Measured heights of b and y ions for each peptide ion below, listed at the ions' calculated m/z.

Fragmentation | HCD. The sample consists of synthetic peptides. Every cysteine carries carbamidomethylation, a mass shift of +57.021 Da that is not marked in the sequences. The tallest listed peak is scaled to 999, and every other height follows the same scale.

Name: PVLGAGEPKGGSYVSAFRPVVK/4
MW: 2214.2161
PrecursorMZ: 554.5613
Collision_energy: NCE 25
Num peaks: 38
147.113 38 y1
173.128 2 y3(2+)
197.128 219 b2
246.181 11 y2
310.213 45 b3
367.234 9 b4
438.271 12 b5
442.302 4 y4
452.274 23 y8(2+)
453.756 4 b10(2+)
482.267 4 b11(2+)
498.952 4 y14(3+)
501.808 3 y9(2+)
525.783 4 b12(2+)
531.303 181 y15(3+)
591.981 5 b18(3+)
593.325 26 y17(3+)
607.314 18 b13(2+)
617.004 30 y18(3+)
624.332 60 b19(3+)
624.335 60 b7
636.011 280 y19(3+)
655.367 8 y12(2+)
657.355 31 b20(3+)
673.706 999 y20(3+)
683.878 56 y13(2+)
690.377 41 b21(3+)
700.364 5 b15(2+)
706.728 143 y21(3+)
745.472 11 y6
747.925 6 y14(2+)
796.451 38 y15(2+)
816.509 5 y7
887.468 9 b18(2+)
889.483 4 y17(2+)
903.541 22 y8
953.513 8 y19(2+)
985.528 6 b20(2+)

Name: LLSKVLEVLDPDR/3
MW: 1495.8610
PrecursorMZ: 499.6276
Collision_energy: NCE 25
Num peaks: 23
175.119 86 y1
194.103 93 y3(2+)
227.175 241 b2
251.616 28 y4(2+)
308.158 68 y5(2+)
357.693 31 y6(2+)
387.199 999 y3
392.252 80 b7(2+)
441.787 80 b8(2+)
502.226 725 y4
541.371 36 b5
555.842 21 b10(2+)
592.338 20 y10(2+)
615.310 525 y5
635.854 744 y11(2+)
654.455 44 b6
692.396 250 y12(2+)
714.378 150 y6
783.497 414 b7
843.421 65 y7
882.566 410 b8
956.505 44 y8
1055.573 45 y9

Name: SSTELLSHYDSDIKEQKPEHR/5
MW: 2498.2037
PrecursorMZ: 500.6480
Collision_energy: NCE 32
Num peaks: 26
175.071 284 b2
175.119 385 y1
269.640 161 y4(2+)
312.178 413 y2
351.193 157 y8(3+)
388.888 616 y9(3+)
441.220 139 y3
462.238 344 y7(2+)
494.583 180 y12(3+)
526.286 505 y8(2+)
538.273 999 y4
569.269 123 b15(3+)
582.828 415 y9(2+)
594.624 430 y14(3+)
623.634 548 y15(3+)
661.329 437 y16(3+)
666.368 135 y5
683.857 217 y11(2+)
699.024 469 y17(3+)
741.371 188 y12(2+)
742.038 196 y18(3+)
794.427 161 y6
822.902 463 y13(2+)
891.432 120 y14(2+)
923.469 136 y7
934.948 155 y15(2+)

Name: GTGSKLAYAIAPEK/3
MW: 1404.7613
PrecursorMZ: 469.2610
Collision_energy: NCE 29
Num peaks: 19
147.113 364 y1
159.076 291 b2
187.108 46 y3(2+)
276.155 60 y2
279.168 67 y5(2+)
308.177 55 b7(2+)
373.208 999 y3
396.219 56 y7(2+)
431.225 71 b5
444.245 794 y4
544.309 56 b6
557.329 412 y5
615.346 480 b7
624.353 314 y12(2+)
628.366 388 y6
778.409 235 b8
791.430 128 y7
849.446 251 b9
862.467 136 y8

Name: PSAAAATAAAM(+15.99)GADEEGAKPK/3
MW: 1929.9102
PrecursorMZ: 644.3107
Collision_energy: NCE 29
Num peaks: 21
147.113 259 y1
185.092 511 b2
244.166 875 y2
256.129 383 b3
327.166 382 b4
372.261 309 y3
500.319 249 y5
501.249 242 y10(2+)
574.766 271 y11(2+)
610.285 512 y12(2+)
641.325 368 b8
712.362 289 b9
731.846 475 y15(2+)
767.364 613 y16(2+)
783.400 357 b10
802.883 638 y17(2+)
838.401 486 y18(2+)
873.431 527 y8
873.920 891 y19(2+)
917.436 999 y20(2+)
1001.490 528 y10

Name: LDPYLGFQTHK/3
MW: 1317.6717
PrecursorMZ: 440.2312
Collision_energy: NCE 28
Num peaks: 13
147.113 146 y1
229.118 399 b2
284.172 45 y2
385.219 99 y3
415.730 98 y7(2+)
489.234 49 b4
497.261 128 y8(2+)
545.788 999 y9(2+)
603.301 130 y10(2+)
660.346 78 y5
717.368 463 y6
830.452 425 y7
993.515 185 y8

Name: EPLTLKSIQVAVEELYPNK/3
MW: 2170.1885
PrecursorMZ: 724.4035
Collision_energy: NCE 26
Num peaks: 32
147.113 44 y1
227.103 27 b2
261.156 51 y2
358.208 990 y3
446.724 58 y7(2+)
496.258 121 y8(2+)
505.798 29 b9(2+)
521.272 679 y4
555.332 57 b10(2+)
581.311 40 y10(2+)
590.850 129 b11(2+)
634.356 275 y5
640.385 60 b12(2+)
645.340 39 y11(2+)
704.906 62 b13(2+)
745.398 40 y13(2+)
763.398 497 y6
769.427 90 b14(2+)
809.446 99 y14(2+)
825.969 52 b15(2+)
865.988 88 y15(2+)
892.441 999 y7
907.501 28 b16(2+)
916.512 93 y16(2+)
973.054 109 y17(2+)
991.509 823 y8
1010.588 57 b9
1062.547 602 y9
1109.656 28 b10
1161.615 250 y10
1180.694 64 b11
1289.674 28 y11

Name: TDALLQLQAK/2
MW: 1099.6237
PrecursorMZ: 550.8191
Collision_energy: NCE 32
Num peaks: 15
147.113 129 y1
217.082 859 b2
218.150 116 y2
288.119 897 b3
346.208 153 y3
401.203 167 b4
407.263 19 y7(2+)
459.293 355 y4
514.287 20 b5
587.351 461 y5
642.346 18 b6
700.435 999 y6
813.519 357 y7
884.556 494 y8
999.583 122 y9

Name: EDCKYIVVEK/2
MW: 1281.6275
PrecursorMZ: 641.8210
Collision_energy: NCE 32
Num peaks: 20
147.113 652 y1
245.077 66 b2
276.155 669 y2
375.224 529 y3
405.107 124 b3
439.771 24 y7(2+)
454.713 36 b7(2+)
474.292 392 y4
519.786 999 y8(2+)
533.202 52 b4
577.300 222 y9(2+)
587.376 292 y5
696.266 157 b5
750.440 636 y6
809.350 202 b6
878.535 229 y7
908.418 231 b7
1007.487 109 b8
1038.565 112 y8
1136.529 58 b9

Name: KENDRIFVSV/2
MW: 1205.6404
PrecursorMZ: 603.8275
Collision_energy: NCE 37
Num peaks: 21
118.086 349 y1
205.118 999 y2
258.145 84 b2
304.187 42 y3
322.162 313 b5(2+)
372.188 27 b3
378.704 154 b6(2+)
451.255 10 y4
452.238 605 b7(2+)
487.215 102 b4
501.772 234 b8(2+)
545.288 99 b9(2+)
643.316 328 b5
720.440 292 y6
756.400 172 b6
835.467 105 y7
903.468 600 b7
949.510 745 y8
1002.537 235 b8
1078.553 927 y9
1089.569 135 b9

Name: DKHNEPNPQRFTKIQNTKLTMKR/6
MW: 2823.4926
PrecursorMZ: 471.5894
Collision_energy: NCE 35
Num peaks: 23
175.119 999 y1
191.098 58 b3(2+)
217.631 28 y3(2+)
244.129 78 b2
248.119 119 b4(2+)
268.155 75 y4(2+)
303.214 210 y2
312.640 220 b5(2+)
324.697 66 y5(2+)
361.167 50 b6(2+)
381.188 118 b3
388.744 45 y6(2+)
411.576 34 y10(3+)
434.254 336 y3
439.268 81 y7(2+)
487.957 33 y12(3+)
495.231 112 b4
535.302 652 y4
560.319 141 y9(2+)
616.861 114 y10(2+)
648.386 378 y5
664.051 403 y16(3+)
702.065 123 y17(3+)

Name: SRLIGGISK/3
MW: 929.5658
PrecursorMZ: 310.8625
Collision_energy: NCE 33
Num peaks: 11
147.113 235 y1
174.118 12 y3(2+)
234.145 745 y2
244.140 999 b2
347.229 79 y3
357.224 512 b3
404.250 81 y4
461.272 291 y5
470.309 38 b4
527.330 19 b5
584.352 51 b6

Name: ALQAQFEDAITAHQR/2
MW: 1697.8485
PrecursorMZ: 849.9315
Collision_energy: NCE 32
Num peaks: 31
175.119 115 y1
185.128 258 b2
303.178 171 y2
313.187 611 b3
384.224 297 b4
398.725 13 y7(2+)
440.236 277 y3
456.238 9 y8(2+)
511.274 234 y4
512.283 97 b5
520.760 8 y9(2+)
594.294 50 y10(2+)
612.321 562 y5
658.323 38 y11(2+)
659.351 49 b6
693.842 74 y12(2+)
725.405 240 y6
757.871 62 y13(2+)
788.394 24 b7
796.442 578 y7
814.413 27 y14(2+)
903.421 25 b8
911.469 457 y8
974.458 36 b9
1040.512 672 y9
1187.580 999 y10
1188.589 276 b11
1315.639 408 y11
1386.676 592 y12
1396.686 13 b13
1514.735 46 y13